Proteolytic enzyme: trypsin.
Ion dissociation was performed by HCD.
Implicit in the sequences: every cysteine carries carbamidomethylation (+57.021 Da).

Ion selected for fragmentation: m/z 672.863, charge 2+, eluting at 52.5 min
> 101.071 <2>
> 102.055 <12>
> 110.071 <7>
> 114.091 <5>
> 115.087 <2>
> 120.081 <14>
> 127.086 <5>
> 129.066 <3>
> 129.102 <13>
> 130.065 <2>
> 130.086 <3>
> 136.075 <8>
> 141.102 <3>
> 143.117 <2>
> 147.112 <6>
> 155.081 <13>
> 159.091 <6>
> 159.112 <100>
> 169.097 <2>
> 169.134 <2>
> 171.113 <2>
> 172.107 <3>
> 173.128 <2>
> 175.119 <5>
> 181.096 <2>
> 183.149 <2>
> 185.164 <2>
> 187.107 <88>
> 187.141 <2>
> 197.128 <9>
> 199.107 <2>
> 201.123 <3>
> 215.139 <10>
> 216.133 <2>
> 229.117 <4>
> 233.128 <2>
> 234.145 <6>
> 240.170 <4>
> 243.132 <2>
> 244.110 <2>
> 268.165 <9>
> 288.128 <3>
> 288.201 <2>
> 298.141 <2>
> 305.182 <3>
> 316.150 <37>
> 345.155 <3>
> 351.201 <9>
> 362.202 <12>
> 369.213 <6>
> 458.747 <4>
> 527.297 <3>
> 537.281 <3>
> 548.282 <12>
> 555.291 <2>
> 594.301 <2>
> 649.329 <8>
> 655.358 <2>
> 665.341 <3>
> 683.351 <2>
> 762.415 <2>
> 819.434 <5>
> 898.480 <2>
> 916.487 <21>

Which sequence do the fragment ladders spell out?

Neutral mass 1343.711 Da (precursor m/z 672.863, 2+).

For the y series, read from the C-terminus and start from water plus a proton (19.018):
y1 147.112: +128.094 = K
y2 234.145: +87.033 = S
y3 305.182: +71.037 = A
y4 362.202: +57.020 = G
y5 548.282: +186.080 = W
y6 649.329: +101.047 = T
y7 762.415: +113.086 = L/I
y8 819.434: +57.019 = G
y9 916.487: +97.053 = P
MH+ minus the last y ion: 428.23 = a gap, not read here

Series: b; read from: N-terminus; start: a proton (1.007):
b2 187.107: +186.100 = a gap, perhaps S + V
b3 316.150: +129.043 = E

The complement of y 916.487 lies 113.09 from b 316.150: L/I

Result: [gap 186.100]ELPGLTWGASK, incomplete where a mass is shown. I and L are not distinguished.

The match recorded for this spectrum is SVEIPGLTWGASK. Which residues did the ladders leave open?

186.100: SV, 186.100 by calculation
Total: 1343.709 Da calculated, 1343.711 Da from the precursor.

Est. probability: 99%
Peak assignments: 101.071 -> int GA-28 | 102.055 -> immonium E | 127.086 -> int PG-28 | 129.066 -> int GA | 129.102 -> y1-18 | 130.086 -> y1-17 | 143.117 -> int GL-28 | 147.112 -> y1 | 155.081 -> int PG | 159.091 -> immonium W | 159.112 -> a2 | 169.097 -> b2-18 | 171.113 -> int GL | 187.107 -> b2 | 197.128 -> int LT-18 | 201.123 -> int VE-28 | 215.139 -> int LT | 216.133 -> y2-18 | 229.117 -> int VE | 234.145 -> y2 | 243.132 -> int EI | 244.110 -> int WG | 268.165 -> int IPG | 298.141 -> b3-18 | 305.182 -> y3 | 316.150 -> b3 | 345.155 -> int TWG | 362.202 -> y4 | 369.213 -> int PGLT | 458.747 -> y9^2 | 548.282 -> y5 | 555.291 -> int PGLTW | 649.329 -> y6 | 762.415 -> y7 | 819.434 -> y8 | 898.480 -> y9-18 | 916.487 -> y9